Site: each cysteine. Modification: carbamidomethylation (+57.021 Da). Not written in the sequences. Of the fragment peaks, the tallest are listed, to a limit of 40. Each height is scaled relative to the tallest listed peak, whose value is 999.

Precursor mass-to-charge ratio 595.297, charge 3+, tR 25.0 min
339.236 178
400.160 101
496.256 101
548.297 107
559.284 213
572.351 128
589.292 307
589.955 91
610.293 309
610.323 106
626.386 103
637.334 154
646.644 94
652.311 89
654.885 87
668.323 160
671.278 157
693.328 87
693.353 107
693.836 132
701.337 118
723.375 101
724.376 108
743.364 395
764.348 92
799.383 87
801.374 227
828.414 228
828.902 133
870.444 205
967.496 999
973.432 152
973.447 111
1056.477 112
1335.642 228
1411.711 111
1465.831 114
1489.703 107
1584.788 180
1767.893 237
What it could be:
1. (+43.01)-QAVTMDKPFLNAYSR, probability 0.40
Peak assignments:
m/z 610.293: y5+
m/z 723.375: y6+
m/z 870.444: y7+
m/z 967.496: y8+
m/z 548.297: y9++
m/z 671.278: b6-H2O+
m/z 589.292: precursor-H2O+++

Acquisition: The study covers Saccharomyces cerevisiae and Escherichia coli str. K-12 substr. W3110. The sample: extract: newly synthesised protein eluate (amino acid-blocked streptavidin beads). The proteins had been digested by trypsin. Which instrument? Bruker Daltonics timsTOF series.